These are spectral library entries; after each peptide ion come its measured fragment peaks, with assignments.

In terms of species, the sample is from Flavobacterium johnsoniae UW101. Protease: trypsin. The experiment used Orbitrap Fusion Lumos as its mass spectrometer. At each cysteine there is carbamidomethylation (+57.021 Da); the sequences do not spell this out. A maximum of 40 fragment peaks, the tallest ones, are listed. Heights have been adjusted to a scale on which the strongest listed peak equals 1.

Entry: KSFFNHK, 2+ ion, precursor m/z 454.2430
101.107 0.13 a1
101.487 0.04
101.530 0.05
110.071 0.29 immonium H
120.080 0.09 immonium F
121.361 0.05
125.094 0.06
126.935 0.05
129.102 1.00 y1-18
129.135 0.05
130.086 0.22 y1-17
147.113 0.17 y1
148.970 0.06
156.385 0.07
170.940 0.06
184.644 0.06
198.124 0.08 b2-18
199.107 0.06 b2-17
235.108 0.08 internal SF
266.161 0.15 y2-18
273.775 0.07
284.172 0.34 y2
375.832 0.07
381.188 0.09 b6^2+
398.214 0.10 y3
413.351 0.08
445.729 0.10 precursor-17^2+
473.400 0.07
508.762 0.07
544.708 0.07
545.283 0.11 y4
605.284 0.09
607.285 0.10 b5-17
633.280 0.13
692.354 0.25 y5
744.347 0.09 b6-17
761.373 0.18 b6
762.360 0.24 y6-17
779.383 0.79 y6
815.449 0.08
Probability correct: 99%

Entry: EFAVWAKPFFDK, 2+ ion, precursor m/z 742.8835
129.102 0.18 y1-18
130.086 0.05 y1-17
136.075 0.10
143.118 0.06
147.113 0.10 y1
159.092 0.14 immonium W
231.113 0.10
245.128 0.11 internal PF
249.123 0.41 a2
259.108 0.11 b2-18
262.140 0.12 y2
277.118 0.35 b2
286.155 0.05 internal VW
302.150 0.15
330.145 0.25 b3-18
348.156 0.43 b3
357.193 0.06 internal AVW
392.197 0.10 internal PFF
401.219 0.08
409.209 0.14 y3
419.229 0.05 a4
429.214 0.05 b4-18
447.224 0.07 b4
507.224 0.17 internal PFFD
519.775 0.10 y8^2+
556.277 0.05 y4
615.292 0.06 b5-18
635.319 0.12 y5-18
653.330 1.00 y5
763.414 0.05 y6-18
777.408 0.06
781.424 0.27 y6
852.461 0.42 y7
892.434 0.06
947.566 0.06
948.569 0.14
1006.531 0.09
1038.540 0.66 y8
1137.608 0.15 y9
1208.643 0.12 y10
Probability correct: 99%

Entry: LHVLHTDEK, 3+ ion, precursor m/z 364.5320
110.071 1.00 immonium H
129.102 0.48 y1-18
130.086 0.21 y1-17
147.112 0.26 y1
166.061 0.19
175.118 0.07
178.133 0.08
185.164 0.06
209.139 0.18 internal HV-28
217.081 0.05 internal TD
223.154 0.09 a2
230.145 0.10
234.123 0.21
237.135 0.12 internal HV
240.134 0.07
244.141 0.08
249.170 0.09
251.149 0.50 b2
258.144 0.34 y2-18
276.155 0.23 y2
307.181 0.06
308.644 0.10
315.147 0.09 y5^2+
332.207 0.21 b3-18
338.181 0.18
343.173 0.08
350.218 0.23 b3
352.179 0.16
354.140 0.12 internal HTD
378.210 0.08
391.182 0.10 y3
416.701 0.08
453.207 0.06
467.225 0.10 internal LHTD
474.220 0.07 y4-18
492.229 0.14 y4
499.323 0.10
595.627 0.06
611.275 0.10 y5-18
841.996 0.06
Probability correct: 99%